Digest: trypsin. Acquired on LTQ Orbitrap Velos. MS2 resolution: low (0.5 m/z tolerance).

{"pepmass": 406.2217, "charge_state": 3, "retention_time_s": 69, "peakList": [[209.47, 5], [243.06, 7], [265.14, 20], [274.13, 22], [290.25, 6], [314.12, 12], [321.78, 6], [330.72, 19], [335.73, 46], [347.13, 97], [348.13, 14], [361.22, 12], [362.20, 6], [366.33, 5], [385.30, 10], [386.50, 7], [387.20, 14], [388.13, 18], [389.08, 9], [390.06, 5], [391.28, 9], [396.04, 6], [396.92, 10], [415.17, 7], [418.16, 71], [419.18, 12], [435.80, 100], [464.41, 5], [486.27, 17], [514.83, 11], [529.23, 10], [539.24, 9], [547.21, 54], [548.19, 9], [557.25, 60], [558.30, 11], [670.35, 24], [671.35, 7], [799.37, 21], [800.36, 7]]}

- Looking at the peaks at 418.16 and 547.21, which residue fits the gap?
  The separation is 129.05, consistent with glutamate (E) at residue mass 129.04.

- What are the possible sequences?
  TSLLAAIEAGDR
Confidence: 99%

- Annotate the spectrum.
  274.13 -> a3 or y5 2+, 290.25 -> y2, 321.78 -> y6-H2O 2+, 330.72 -> y6 2+, 335.73 -> b7 2+, 347.13 -> y3, 366.33 -> y7 2+, 387.20 -> a4, 391.28 -> b8-H2O 2+, 415.17 -> b4, 418.16 -> y4, 419.18 -> y4 M+1, 435.80 -> b9 2+, 464.41 -> b10 2+, 486.27 -> b5, 514.83 -> y10 2+, 529.23 -> y5-H2O, 539.24 -> b6-H2O, 547.21 -> y5, 548.19 -> y5 M+1, 557.25 -> b6, 670.35 -> b7, 671.35 -> b7 M+1, 799.37 -> b8, 800.36 -> b8 M+1

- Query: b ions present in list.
  b4, b5, b6, b7, b8, b9 and b10.